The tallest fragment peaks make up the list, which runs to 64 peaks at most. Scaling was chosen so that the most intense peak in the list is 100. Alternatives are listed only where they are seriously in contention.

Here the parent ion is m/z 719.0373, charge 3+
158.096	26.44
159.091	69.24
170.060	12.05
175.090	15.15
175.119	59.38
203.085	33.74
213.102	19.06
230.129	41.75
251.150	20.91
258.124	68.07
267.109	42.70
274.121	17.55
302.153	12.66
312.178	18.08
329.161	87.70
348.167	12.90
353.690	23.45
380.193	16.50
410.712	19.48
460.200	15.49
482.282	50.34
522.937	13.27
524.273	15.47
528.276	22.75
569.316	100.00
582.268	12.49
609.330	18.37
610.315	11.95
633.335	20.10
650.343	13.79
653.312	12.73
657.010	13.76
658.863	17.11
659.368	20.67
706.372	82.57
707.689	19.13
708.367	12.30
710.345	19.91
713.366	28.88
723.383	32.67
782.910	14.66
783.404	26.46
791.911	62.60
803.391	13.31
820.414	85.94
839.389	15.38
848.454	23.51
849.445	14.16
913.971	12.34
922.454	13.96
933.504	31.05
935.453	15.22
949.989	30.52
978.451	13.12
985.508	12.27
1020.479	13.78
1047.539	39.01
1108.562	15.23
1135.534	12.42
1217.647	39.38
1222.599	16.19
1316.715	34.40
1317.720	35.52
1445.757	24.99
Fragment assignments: 175.119 (y1); 312.178 (y2); 482.282 (y4); 569.316 (y5); 706.372 (y6); 353.690 (y6 2+); 820.414 (y7); 410.712 (y7 2+); 933.504 (y8); 1047.539 (y9); 524.273 (y9 2+); 1217.647 (y11); 609.330 (y11 2+); 1316.715 (y12); 658.863 (y12 2+); 1445.757 (y13); 723.383 (y13 2+); 791.911 (y14 2+); 848.454 (y15 2+); 913.971 (y16 2+); 633.335 (y17 3+); 657.010 (y18 3+); 258.124 (b2); 329.161 (b3); 460.200 (b4); 710.345 (b6); 839.389 (b7); 1108.562 (b10); 1222.599 (b11); 803.391 (y7-NH3); 650.343 (y12-NH3 2+); 782.910 (y14-H2O 2+); 783.404 (y14-NH3 2+); 230.129 (a2); 713.366 (precursor-NH3 3+); 175.090 (int. AM-CO); 203.085 (int. AM); 251.150 (int. LH); 267.109 (int. HE); 274.121 (int. AAM); 380.193 (int. LHE); 159.091 (imm W); 659.368 (y12 2+ isotope); 1317.720 (y12 isotope)
What it could be:
1. WAAMLHEVGLNINHSGLHR	confident
Modified residues: none
Calculated monoisotopic mass: 2154.0905 Da
Mass error: -0.2 ppm
Matched intensity: 82%
Bond coverage: 16 of 18
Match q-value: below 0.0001
Measured neutral mass: 2154.090 Da

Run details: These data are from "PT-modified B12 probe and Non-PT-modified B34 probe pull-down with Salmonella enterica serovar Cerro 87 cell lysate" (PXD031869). This sample is of Salmonella enterica subsp. enterica serovar Cerro origin. Sample conditions: strain: Cerro 87; material: cell lysate pull-down; medium: LB; treatment: PT-modified DNA probe B12 pull-down. Proteolysis was carried out with trypsin. Recorded on Q Exactive.